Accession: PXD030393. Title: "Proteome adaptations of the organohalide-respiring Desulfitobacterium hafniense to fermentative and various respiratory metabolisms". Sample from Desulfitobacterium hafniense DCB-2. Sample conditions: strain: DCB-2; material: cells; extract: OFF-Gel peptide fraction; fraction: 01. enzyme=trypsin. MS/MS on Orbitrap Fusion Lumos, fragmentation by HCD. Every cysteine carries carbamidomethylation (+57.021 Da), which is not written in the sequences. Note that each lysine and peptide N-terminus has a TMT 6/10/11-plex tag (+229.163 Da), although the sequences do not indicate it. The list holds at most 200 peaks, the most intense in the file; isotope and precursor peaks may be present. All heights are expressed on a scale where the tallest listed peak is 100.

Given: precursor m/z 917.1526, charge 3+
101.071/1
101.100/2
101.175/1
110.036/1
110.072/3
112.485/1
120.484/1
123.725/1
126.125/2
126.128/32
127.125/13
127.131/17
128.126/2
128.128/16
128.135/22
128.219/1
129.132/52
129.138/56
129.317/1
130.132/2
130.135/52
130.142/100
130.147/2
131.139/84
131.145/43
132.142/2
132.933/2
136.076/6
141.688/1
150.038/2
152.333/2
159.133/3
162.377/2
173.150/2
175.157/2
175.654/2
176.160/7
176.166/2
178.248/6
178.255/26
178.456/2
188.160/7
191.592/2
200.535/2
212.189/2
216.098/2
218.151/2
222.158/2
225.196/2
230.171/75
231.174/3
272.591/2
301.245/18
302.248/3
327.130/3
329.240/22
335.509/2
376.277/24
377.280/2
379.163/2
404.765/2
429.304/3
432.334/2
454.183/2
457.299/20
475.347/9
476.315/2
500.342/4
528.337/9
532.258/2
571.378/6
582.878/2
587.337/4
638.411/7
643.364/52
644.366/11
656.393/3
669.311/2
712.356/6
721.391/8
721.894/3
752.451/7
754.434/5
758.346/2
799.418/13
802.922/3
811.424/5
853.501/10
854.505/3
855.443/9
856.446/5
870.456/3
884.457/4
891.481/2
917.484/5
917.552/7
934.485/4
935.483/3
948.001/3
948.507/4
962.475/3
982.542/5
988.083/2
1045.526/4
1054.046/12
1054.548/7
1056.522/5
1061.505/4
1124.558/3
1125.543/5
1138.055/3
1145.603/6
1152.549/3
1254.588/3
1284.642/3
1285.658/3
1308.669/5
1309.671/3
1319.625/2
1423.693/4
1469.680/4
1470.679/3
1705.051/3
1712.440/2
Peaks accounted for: 130.142 [reporter ion] | 131.139 [reporter ion] | 230.171 [intact tag] | 129.138 [reporter ion] | 643.364 [b4] | 129.132 [reporter ion] | 130.135 [reporter ion] | 131.145 [reporter ion] | 126.128 [reporter ion] | 376.277 [y1] | 329.240 [b1] | 128.135 [reporter ion] | 457.299 [b2] | 301.245 [a1] | 127.131 [reporter ion] | 128.128 [reporter ion] | 799.418 [internal KDYY] | 127.125 [reporter ion] | 1054.046 [y13 2+] | 644.366 [b4 isotope] | 853.501 [y5] | 475.347 [y2] | 855.443 [b6] | 528.337 [b3] | 721.391 [b9 2+] | 752.451 [y4] | 638.411 [y3] | 1054.548 [y13 2+ isotope] | 712.356 [y9 2+] | 136.076 [immonium Y] | 1145.603 [y7] | 1308.669 [y8] | 982.542 [y6] | 1056.522 [b14 2+] | 856.446 [b6 isotope] | 1423.693 [y9] | 587.337 [internal DNK] | 948.507 [y11 2+ isotope] | 500.342 [a3] | 1045.526 [y13-NH3 2+] | 884.457 [b11 2+] | 429.304 [a2] | 721.894 [b9 2+ isotope] | 231.174 [intact tag isotope] | 854.505 [y5 isotope] | 948.001 [y11 2+] | 1138.055 [b15 2+] | 802.922 [b10 2+] | 1309.671 [y8 isotope] | 327.130 [internal PDN] | 302.248 [a1 isotope] | 130.132 [reporter ion] | 377.280 [y1 isotope] | 216.098 [internal TN] | 126.125 [reporter ion] | 130.147 [reporter ion] | 132.142 [reporter ion isotope] | 379.163 [internal TNY] | 128.126 [reporter ion] | 101.071 [immonium Q]
Match: VQADPDNKDYYETNYVK 0.99
Modifications: only the fixed ones
Mass error: +5.3 ppm
Explained intensity: 82%
Bond coverage: 14 of 16
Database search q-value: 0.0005
Source protein: Periplasmic solute binding protein (Dhaf_0042, B8FY06)
Position in protein: 184-200
Organism: Desulfitobacterium hafniense
Termini: one end was not made by the enzyme
Stretches of unproven order: P5-D6, N7-K8